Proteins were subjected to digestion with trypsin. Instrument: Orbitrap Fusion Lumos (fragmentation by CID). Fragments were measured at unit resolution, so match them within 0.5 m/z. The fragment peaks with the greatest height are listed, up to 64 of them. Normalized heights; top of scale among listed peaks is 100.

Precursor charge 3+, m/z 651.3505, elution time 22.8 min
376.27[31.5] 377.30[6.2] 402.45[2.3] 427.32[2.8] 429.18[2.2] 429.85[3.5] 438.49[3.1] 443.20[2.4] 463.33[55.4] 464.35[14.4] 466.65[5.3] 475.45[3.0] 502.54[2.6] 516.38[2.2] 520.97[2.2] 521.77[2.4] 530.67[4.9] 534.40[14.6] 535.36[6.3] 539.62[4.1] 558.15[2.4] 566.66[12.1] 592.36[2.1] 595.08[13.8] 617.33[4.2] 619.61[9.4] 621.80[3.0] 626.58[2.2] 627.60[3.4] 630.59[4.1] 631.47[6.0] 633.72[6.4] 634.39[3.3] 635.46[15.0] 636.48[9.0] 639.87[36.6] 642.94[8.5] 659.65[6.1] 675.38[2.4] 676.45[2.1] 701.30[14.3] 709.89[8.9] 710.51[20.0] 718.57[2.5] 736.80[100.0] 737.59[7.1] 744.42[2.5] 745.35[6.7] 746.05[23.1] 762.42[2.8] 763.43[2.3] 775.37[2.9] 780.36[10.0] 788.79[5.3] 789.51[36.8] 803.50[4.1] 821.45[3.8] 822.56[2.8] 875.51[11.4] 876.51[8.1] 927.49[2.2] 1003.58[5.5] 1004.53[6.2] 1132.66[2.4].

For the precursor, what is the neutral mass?
It comes to 1951.030 Da, via (m/z − 1.00728) × 3.

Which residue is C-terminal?
Lysine, written K.

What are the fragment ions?
376.27 is y(1) +K[+229.1629]; 463.33 is y(2) +S; 534.40 is y(3) +A; 635.46 is y(4) +T; 821.45 is y(6) +GE; 475.45 is y(7)^2+ +Q; 675.38 is b(4); 762.42 is b(5) +S; 875.51 is b(6) +I; 1003.58 is b(7) +Q; 566.66 is b(8)^2+ +Q; 595.08 is b(9)^2+ +G; 709.89 is b(11)^2+ +ET; 516.38 is y(3)-H2O; 803.50 is y(6)-H2O; 744.42 is b(5)-H2O; 780.36 is b(13)-H2O^2+ or b(13)-NH3^2+; 377.30 is y(1) isotope; 464.35 is y(2) isotope; 535.36 is y(3) isotope; 876.51 is b(6) isotope

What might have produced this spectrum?
[+229.1629]-QDTTSIQQGETASK[+229.1629]
ID confidence: 0.99

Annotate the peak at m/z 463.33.
The peak at m/z 463.33 comes from y(2), that is, the last 2 residues (SK), charge 1+.

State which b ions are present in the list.
b4, b5, b6, b7, b8, b9 and b11.